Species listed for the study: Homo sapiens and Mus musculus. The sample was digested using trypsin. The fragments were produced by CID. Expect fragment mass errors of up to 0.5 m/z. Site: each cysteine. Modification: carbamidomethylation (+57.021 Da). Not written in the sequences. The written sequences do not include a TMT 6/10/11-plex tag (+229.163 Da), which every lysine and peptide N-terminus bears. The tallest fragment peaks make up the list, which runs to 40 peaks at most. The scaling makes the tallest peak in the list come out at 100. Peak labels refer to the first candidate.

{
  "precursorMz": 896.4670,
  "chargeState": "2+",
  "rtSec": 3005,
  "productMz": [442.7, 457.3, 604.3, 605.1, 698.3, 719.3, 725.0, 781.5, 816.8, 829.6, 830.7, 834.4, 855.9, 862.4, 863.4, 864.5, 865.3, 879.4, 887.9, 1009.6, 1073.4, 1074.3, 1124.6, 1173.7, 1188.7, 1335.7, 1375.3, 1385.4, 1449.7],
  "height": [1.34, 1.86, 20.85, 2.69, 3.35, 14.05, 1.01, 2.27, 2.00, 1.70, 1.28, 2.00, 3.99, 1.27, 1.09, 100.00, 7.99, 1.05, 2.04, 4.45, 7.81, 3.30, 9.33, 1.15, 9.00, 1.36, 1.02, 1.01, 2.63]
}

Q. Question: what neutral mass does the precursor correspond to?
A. Take the m/z, subtract 1.00728, multiply what remains by 2, and you get 1790.919 Da.

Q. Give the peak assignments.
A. y4 at 457.3; y5 at 604.3; y6 at 719.3; y7 at 834.4; y12 at 1449.7; b4 at 698.3; b7 at 1073.4; b8 at 1188.7; b9 at 1335.7; y5 isotope at 605.1; b7 isotope at 1074.3

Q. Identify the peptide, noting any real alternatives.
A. LVQQM(+15.99)LDDFGPQR
Probability: 99%

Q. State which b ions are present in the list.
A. b4, b7, b8 and b9.

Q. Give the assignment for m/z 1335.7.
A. The annotation at m/z 1335.7 is b9, which stands for the first 9 residues (LVQQMLDDF), charge 1+.

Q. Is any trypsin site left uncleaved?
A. None present.